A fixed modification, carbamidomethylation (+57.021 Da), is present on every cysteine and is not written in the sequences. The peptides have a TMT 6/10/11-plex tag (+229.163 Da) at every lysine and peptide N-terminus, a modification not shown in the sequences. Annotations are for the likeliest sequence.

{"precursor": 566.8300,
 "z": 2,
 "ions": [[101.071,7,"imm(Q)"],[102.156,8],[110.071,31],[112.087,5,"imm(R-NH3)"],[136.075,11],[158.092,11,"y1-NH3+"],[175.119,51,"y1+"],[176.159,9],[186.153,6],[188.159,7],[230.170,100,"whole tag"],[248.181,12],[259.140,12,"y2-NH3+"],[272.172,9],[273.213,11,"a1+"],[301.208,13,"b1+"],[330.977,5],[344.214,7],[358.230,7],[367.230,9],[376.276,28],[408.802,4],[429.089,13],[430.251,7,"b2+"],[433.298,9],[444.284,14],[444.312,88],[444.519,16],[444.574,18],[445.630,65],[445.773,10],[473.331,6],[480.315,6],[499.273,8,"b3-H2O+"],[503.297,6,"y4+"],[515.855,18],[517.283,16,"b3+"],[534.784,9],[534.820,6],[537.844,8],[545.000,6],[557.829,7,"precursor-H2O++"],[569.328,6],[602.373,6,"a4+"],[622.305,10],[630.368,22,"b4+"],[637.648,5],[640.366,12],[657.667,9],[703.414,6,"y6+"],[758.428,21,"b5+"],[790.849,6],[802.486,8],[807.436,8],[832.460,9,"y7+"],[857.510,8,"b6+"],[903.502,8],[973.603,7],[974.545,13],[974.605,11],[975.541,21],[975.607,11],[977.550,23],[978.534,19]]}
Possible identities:
  AESLQVTR - confident, 99%
Modified residues: only the fixed ones | Molecular formula: C45[13C]4H86N13[15N]O16 | Monoisotopic mass: 1131.6451 Da | Precursor mass error: +0.3 ppm | Share of listed intensity explained: 34% | Backbone bonds with an ion: 7 of 7 | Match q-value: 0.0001

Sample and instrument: Sample: Rattus norvegicus. Digestion protease: trypsin. Instrument: LTQ Orbitrap Elite.